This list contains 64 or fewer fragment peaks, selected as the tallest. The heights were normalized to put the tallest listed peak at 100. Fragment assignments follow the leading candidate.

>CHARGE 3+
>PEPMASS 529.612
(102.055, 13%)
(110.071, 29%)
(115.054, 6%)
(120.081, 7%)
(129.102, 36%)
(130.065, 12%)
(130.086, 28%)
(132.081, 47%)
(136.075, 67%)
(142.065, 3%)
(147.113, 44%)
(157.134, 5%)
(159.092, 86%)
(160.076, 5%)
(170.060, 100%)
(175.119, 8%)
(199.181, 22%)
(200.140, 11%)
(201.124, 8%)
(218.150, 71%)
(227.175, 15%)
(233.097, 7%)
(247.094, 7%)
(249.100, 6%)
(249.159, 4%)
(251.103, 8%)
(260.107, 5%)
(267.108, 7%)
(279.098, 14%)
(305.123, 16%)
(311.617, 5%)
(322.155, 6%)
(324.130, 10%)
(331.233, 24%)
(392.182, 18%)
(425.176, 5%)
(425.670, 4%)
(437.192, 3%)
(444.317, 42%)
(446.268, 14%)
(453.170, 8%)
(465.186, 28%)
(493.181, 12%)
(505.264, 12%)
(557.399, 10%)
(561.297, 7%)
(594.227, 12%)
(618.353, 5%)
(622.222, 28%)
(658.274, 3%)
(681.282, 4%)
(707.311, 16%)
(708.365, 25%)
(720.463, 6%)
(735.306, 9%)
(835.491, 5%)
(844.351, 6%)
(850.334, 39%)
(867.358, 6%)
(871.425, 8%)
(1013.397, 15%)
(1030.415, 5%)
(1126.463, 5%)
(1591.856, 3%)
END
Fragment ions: y_1 +K at 147.113; y_2 +A at 218.150; y_3 +I at 331.233; y_4 +L at 444.317; y_5 +I at 557.399; y_6 +Y at 720.463; y_7 +D at 835.491; b_7 at 867.358; b_8 +Y at 1030.415; y_1-H2O at 129.102; y_1-NH3 at 130.086; y_2-H2O at 200.140; y_2-NH3 at 201.124; b_7-H2O++ at 425.176; internal GEH at 324.130; internal IDY at 392.182; internal GEHE at 453.170; internal IDYI at 505.264; imm. E at 102.055; imm. H at 110.071; imm. Y at 136.075; imm. W at 159.092
Likeliest peptide: WGEHEIDYILIAK [99%]
PTMs: none; Monoisotopic mass: 1585.8140 Da; Bonds covered: 7 of 12; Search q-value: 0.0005; Source protein: Isopentenyl-diphosphate Delta-isomerase (DASC09_027140, A0AAV5QL91); Position in protein: 220-232; Observed mass: 1585.814 Da

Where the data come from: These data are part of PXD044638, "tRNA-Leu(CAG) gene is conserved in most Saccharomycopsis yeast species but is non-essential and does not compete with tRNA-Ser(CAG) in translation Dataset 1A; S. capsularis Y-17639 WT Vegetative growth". Species of origin: Saccharomycopsis capsularis. Experimental condition: strain: NRRL Y-17639; genotype: wild type; material: cells; medium: YPD agar; time: vegetative growth, 3 days. The peptides result from digestion with trypsin. The peptides were measured on Q Exactive. Charge deconvolution was applied to those fragments whose charge was readable.